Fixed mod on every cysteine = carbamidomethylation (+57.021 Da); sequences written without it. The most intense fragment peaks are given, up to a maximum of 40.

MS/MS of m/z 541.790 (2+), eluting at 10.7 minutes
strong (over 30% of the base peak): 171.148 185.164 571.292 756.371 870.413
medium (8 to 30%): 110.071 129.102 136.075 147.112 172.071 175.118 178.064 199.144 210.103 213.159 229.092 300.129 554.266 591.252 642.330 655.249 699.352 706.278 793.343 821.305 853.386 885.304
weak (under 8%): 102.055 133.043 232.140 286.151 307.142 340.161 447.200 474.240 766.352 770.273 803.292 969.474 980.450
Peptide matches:
1. LVNGGAPNQGR 99%
Mods: none
Elemental formula: C44H75N17O15
Calculated monoisotopic mass: 1081.5629 Da
Share of listed intensity explained: 64%
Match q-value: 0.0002
Measured neutral mass: 1081.565 Da
Fragment ions: 172.07 = internal NG; 175.12 = y1; 185.16 = a2; 213.16 = b2; 229.09 = internal NGG; 232.14 = y2; 286.15 = y5^2; 300.13 = internal NQG; 340.16 = internal PNQ; 474.24 = y4; 554.27 = y5-17; 571.29 = y5; 642.33 = y6; 699.35 = y7; 756.37 = y8; 853.39 = y9-17; 870.41 = y9; 969.47 = y10

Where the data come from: Taxonomy: Actinia fragacea. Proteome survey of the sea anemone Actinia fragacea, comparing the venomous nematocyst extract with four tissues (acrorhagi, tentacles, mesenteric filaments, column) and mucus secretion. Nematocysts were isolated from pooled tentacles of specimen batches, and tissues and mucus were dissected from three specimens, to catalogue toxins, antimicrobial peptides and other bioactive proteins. Experimental condition: extract: SDT buffer protein extract, trypsin digest. Proteins were cut into peptides with trypsin. MS instrument: Q Exactive HF.